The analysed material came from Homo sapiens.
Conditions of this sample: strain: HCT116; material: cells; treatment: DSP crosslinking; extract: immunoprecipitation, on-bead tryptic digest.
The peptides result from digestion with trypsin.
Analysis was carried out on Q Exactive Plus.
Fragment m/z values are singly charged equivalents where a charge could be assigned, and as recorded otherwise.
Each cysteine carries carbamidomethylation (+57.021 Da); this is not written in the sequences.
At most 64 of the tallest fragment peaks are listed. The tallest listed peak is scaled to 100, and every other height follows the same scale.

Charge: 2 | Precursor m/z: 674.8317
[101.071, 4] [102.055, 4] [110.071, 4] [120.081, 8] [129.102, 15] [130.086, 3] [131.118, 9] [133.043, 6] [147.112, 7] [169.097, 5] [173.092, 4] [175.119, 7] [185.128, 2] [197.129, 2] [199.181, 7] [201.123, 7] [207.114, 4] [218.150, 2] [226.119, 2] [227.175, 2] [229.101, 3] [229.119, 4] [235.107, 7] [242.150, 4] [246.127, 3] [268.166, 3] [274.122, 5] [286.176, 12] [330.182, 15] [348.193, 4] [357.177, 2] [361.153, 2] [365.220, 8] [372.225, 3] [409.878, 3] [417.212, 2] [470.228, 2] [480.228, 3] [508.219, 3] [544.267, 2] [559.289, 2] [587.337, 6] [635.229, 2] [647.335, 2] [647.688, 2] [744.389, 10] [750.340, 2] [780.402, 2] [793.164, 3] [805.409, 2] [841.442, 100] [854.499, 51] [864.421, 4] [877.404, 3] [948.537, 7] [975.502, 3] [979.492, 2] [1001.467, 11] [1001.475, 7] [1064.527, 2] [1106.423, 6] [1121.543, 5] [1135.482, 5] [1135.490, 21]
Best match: FSLCPPSSTPQK
Probability correct: 99%
PTMs: only the fixed ones | Monoisotopic mass: 1347.6493 Da | Explained intensity: 45% | Backbone bonds with an ion: 7 of 11 | Protein: Oxysterol-binding protein-related protein 5 (OSBPL5, Q9H0X9) | Species: Homo sapiens | Order taken from the database: F1-S2, S7-T9, P10-Q11
Matched peaks: {"147.112": "y1", "372.225": "y3", "647.335": "y6", "744.389": "y7", "841.442": "y8", "1001.475": "y9", "235.107": "b2", "348.193": "b3", "508.219": "b4", "129.102": "y1-H2O", "130.086": "y1-NH3", "330.182": "b3-H2O", "207.114": "a2", "480.228": "a4", "361.153": "internal SLC", "470.228": "internal PPSST", "101.071": "immonium Q", "120.081": "immonium F", "133.043": "immonium C(cam)"}